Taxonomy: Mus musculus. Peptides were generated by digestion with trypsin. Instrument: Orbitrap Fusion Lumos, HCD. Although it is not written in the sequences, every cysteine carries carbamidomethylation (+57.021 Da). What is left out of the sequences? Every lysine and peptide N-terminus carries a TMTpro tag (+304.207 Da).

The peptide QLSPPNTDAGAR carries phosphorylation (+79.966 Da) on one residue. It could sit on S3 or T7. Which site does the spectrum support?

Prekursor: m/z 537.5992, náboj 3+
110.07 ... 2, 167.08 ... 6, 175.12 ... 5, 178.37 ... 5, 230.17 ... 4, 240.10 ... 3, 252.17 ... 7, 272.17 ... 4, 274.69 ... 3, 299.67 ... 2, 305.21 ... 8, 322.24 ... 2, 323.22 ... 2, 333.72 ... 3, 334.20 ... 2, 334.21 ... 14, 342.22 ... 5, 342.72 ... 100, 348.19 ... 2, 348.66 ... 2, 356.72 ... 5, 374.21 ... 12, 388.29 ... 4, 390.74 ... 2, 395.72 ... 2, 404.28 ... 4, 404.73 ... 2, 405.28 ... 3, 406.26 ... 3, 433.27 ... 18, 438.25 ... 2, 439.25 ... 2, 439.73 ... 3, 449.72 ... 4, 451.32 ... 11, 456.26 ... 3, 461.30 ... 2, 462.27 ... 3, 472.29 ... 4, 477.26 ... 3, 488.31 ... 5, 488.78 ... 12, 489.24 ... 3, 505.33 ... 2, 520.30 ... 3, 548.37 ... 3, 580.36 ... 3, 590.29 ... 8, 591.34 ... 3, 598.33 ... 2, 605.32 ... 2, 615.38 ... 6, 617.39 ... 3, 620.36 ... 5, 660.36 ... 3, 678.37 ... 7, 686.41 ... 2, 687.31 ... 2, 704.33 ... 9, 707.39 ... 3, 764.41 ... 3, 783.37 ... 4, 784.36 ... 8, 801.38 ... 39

The modification must be on S3, not on T7, to fit y(6) at 590.29, y(7) at 704.33 and y(8) at 801.38. The modification is assigned to S3: QLS(+79.97)PPNTDAGAR.

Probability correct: 99%
What each peak is: 175.12 [y(1)]; 374.21 [y(4)]; 489.24 [y(5)]; 590.29 [y(6)]; 704.33 [y(7)]; 801.38 [y(8)]; 449.72 [y(9)²⁺]; 433.27 [b(1)]; 687.31 [y(7)-NH3]; 783.37 [y(8)-H2O]; 784.36 [y(8)-NH3]; 615.38 [b(3)-H3PO4]; 405.28 [a(1)]; 305.21 [whole tag]